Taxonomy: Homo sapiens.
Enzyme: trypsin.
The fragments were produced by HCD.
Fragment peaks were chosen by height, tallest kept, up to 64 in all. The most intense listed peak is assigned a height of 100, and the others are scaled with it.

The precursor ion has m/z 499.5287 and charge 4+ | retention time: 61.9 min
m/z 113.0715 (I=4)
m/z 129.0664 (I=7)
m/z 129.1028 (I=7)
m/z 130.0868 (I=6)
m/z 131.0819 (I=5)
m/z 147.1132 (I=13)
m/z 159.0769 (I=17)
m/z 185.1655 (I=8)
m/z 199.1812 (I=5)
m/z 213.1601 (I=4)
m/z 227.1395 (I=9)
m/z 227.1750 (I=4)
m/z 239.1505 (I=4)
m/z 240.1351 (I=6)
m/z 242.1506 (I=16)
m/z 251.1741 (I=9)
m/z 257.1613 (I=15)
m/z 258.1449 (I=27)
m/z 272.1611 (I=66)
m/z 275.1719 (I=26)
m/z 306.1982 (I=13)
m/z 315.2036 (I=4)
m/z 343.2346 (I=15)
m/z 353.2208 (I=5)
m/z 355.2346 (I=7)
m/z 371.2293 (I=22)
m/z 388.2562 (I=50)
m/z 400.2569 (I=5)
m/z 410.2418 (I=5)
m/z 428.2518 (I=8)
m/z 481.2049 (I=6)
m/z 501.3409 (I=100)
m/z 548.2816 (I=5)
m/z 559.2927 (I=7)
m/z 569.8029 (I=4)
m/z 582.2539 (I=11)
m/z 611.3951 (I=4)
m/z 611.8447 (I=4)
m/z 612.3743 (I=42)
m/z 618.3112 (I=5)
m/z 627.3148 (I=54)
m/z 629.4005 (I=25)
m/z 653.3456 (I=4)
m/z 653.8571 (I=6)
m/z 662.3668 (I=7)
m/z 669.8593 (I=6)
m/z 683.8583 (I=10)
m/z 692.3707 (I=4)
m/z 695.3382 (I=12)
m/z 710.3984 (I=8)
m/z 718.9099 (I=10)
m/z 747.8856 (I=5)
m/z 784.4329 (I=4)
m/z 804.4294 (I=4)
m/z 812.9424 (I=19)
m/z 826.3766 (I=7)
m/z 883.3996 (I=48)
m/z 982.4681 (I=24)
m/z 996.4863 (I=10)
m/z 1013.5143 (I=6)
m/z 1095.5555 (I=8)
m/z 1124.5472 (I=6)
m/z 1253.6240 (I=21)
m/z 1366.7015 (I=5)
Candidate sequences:
  TGLVGMLTHLDDLQLIQK | 99%
PTMs: none
Monoisotopic mass: 1994.0870 Da
Precursor error: -0.7 ppm
Matched intensity: 78%
Backbone bonds with an ion: 14 of 17
From protein: B box and SPRY domain-containing protein (BSPRY, Q5W0U4)
Position in protein: 162-179
Organism: Homo sapiens
Matched peaks:
y1-H2O+: 129.1028
y1-NH3+: 130.0868
a2+: 131.0819
y1+: 147.1132
b2+: 159.0769
int(LV-CO): 185.1655
int(LI-CO): 199.1812
int(LV): 213.1601
int(LI): 227.1750
int(LQ): 242.1506
y4++: 251.1741
y2-H2O+: 257.1613
y2-NH3+: 258.1449
b3+: 272.1611
y2+: 275.1719
y5++: 315.2036
a4+: 343.2346
b4-H2O+: 353.2208
int(LQL): 355.2346
b4+: 371.2293
y3+: 388.2562
a5+: 400.2569
b5-H2O+: 410.2418
b5+: 428.2518
int(HLDD): 481.2049
y4+: 501.3409
b6+: 559.2927
b11++: 569.8029
y10++: 611.8447
y5-NH3+: 612.3743
b12-H2O++: 618.3112
b12++: 627.3148
y5+: 629.4005
y11-NH3++: 653.8571
y11++: 662.3668
b13++: 683.8583
y12-NH3++: 710.3984
y12++: 718.9099
b14++: 747.8856
y13++: 784.4329
b15++: 804.4294
y14++: 812.9424
b12+: 1253.6240
b13+: 1366.7015